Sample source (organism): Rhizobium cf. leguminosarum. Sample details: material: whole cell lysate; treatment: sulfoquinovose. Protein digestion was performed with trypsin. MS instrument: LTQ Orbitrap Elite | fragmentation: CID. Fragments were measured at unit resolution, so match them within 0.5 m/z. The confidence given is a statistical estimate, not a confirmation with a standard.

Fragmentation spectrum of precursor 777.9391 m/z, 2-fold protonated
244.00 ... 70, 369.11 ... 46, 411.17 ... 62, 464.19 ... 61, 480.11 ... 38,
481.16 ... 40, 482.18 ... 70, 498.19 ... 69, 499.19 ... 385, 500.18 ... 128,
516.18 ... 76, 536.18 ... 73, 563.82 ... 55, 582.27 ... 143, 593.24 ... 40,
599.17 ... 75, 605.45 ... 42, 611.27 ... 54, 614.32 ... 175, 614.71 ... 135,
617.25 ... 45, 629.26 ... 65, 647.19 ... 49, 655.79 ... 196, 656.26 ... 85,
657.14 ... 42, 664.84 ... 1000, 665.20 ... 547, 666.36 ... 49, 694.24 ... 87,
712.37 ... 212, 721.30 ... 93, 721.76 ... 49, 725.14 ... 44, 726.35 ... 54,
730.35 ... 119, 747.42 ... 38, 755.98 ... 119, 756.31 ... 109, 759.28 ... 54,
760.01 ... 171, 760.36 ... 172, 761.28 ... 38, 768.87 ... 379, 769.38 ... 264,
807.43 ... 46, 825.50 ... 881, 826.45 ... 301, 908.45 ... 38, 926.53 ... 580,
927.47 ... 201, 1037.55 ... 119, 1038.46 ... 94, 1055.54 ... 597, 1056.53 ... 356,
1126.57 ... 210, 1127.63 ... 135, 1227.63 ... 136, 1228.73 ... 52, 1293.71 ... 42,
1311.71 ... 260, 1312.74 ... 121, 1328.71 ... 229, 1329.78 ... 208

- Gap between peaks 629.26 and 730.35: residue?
  Gap: 101.09 | Match: threonine (T) | Residue mass: 101.05

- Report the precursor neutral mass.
  Mass (neutral) 1553.864 Da, computed as (m/z − 1.00728) × 2.

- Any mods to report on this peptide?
  No, nothing to report.

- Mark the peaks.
  244.00: y2; 411.17: b4-H2O; 481.16: y5-H2O; 499.19: y5; 500.18: y5 isotope; 563.82: y11++; 611.27: b6-H2O; 614.32: y12++; 629.26: b6; 655.79: y13-H2O++; 664.84: y13++; 712.37: b7-H2O; 721.30: y14++; 730.35: b7; 768.87: precursor-H2O++; 807.43: y8-H2O; 825.50: y8; 826.45: y8 isotope; 908.45: y9-H2O; 926.53: y9; 927.47: y9 isotope; 1037.55: y10-H2O; 1038.46: y10-H2O isotope; 1055.54: y10; 1126.57: y11; 1127.63: y11 isotope; 1227.63: y12; 1228.73: y12 isotope; 1293.71: b13-H2O; 1311.71: b13; 1312.74: b13 isotope; 1328.71: y13; 1329.78: y13 isotope

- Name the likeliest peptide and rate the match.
  IITTAETPTKPSAPK (99%)

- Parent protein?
  non-specific protein-tyrosine kinase (BMW22_01720, A0A1L3Z4D8, Rhizobium leguminosarum), residues 435 to 449; number of other genes with the same peptide: 11.

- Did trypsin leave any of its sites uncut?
  No.

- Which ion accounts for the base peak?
  The identity of the m/z 664.84 peak is y13++: the last 13 residues (TTAETPTKPSAPK), charge 2+.